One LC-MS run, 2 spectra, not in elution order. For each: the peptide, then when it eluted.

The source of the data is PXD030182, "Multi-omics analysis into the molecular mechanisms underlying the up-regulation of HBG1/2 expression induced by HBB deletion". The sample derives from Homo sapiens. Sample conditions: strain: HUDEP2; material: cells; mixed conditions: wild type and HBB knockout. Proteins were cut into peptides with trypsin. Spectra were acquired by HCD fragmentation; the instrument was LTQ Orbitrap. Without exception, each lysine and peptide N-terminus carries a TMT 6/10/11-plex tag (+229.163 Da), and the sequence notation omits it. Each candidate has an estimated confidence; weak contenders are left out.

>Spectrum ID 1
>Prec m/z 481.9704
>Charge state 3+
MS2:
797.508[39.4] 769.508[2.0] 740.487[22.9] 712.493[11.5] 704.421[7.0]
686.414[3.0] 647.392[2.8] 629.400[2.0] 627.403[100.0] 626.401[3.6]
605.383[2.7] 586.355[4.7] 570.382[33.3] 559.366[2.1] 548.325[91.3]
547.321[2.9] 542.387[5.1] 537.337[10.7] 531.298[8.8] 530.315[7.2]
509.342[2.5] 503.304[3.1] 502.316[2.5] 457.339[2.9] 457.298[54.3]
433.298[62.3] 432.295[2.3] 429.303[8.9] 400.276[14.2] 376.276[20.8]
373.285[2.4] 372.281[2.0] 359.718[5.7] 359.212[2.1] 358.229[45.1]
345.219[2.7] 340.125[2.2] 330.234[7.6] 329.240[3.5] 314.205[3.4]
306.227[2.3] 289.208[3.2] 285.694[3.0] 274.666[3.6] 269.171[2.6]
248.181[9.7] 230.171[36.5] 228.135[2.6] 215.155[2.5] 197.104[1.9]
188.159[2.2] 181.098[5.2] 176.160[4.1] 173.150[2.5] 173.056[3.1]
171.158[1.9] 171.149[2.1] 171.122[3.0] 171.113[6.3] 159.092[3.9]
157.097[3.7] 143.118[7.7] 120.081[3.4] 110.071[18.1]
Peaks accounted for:
376.276: y1
433.298: y2
548.325: y3
274.666: y3^2+
647.392: y4
704.421: y5
358.229: b1
457.298: b2
570.382: b3
627.403: b4
740.487: b5
797.508: b6
530.315: y3-H2O
531.298: y3-NH3
330.234: a1
429.303: a2
542.387: a3
712.493: a5
143.118: LG-CO internal
157.097: GV internal
171.113: LG internal
173.056: N(deam)G internal
228.135: GLG internal
230.171: intact tag
Proposed sequence: QVLGLGVN(deam)GK (99%)
Recorded at 79.8 min

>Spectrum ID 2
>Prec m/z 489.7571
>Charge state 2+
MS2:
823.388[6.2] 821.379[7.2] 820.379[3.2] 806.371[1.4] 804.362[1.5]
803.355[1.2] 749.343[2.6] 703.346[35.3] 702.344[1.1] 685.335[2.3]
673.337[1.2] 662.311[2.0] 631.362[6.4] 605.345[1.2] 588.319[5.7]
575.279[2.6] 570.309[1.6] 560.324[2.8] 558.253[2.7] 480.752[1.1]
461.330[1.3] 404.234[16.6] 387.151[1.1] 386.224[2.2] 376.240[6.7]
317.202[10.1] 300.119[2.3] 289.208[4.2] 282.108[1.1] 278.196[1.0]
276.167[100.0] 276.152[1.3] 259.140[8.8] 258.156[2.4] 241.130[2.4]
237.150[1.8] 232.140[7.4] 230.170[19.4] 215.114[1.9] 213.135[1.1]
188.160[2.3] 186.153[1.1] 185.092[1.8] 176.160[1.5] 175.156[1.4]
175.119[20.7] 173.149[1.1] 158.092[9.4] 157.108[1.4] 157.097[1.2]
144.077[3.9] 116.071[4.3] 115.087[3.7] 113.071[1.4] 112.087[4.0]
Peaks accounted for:
175.119: y1
276.167: y2
575.279: y5
662.311: y6
317.202: b1
404.234: b2
588.319: b4
703.346: b5
157.108: y1-H2O
158.092: y1-NH3
258.156: y2-H2O
259.140: y2-NH3
558.253: y5-NH3
386.224: b2-H2O
570.309: b4-H2O
685.335: b5-H2O
289.208: a1
376.240: a2
560.324: a4
480.752: p-H2O^2+
157.097: SP-CO internal
185.092: SP internal
282.108: PSD-H2O internal
300.119: PSD internal
387.151: SPSD internal
112.087: immonium R-NH3
230.170: intact tag
Proposed sequence: SSPSDTR (95%)
Recorded at 13.6 min